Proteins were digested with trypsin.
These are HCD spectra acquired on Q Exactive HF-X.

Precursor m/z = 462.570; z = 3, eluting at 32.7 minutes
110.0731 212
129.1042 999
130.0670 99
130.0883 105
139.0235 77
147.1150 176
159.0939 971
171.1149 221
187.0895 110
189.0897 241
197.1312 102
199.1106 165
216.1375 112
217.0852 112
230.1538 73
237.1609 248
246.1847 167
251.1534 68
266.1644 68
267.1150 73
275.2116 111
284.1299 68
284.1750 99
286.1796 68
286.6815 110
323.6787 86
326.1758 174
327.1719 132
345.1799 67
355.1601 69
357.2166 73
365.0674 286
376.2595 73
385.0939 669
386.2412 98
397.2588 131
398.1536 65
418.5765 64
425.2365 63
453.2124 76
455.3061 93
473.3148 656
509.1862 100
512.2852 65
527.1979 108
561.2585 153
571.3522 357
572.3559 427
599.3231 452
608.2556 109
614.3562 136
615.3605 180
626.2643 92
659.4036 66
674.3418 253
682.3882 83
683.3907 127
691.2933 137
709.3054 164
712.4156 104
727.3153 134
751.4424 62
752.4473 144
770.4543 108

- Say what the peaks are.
  imm H 110.0731; y1-H2O 129.1042; y1-NH3 130.0883; y1 147.1150; imm W 159.0939; y4++ 237.1609; y2 275.2116; b6-H2O++ 355.1601; y3 376.2595; b3 398.1536; y4-H2O 455.3061; y4 473.3148; b4-H2O 509.1862; b4 527.1979; b5-H2O 608.2556; b5 626.2643; y5 659.4036; b6-H2O 709.3054; b6 727.3153

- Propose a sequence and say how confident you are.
    EMHEVTWPTKK [probable, 90%]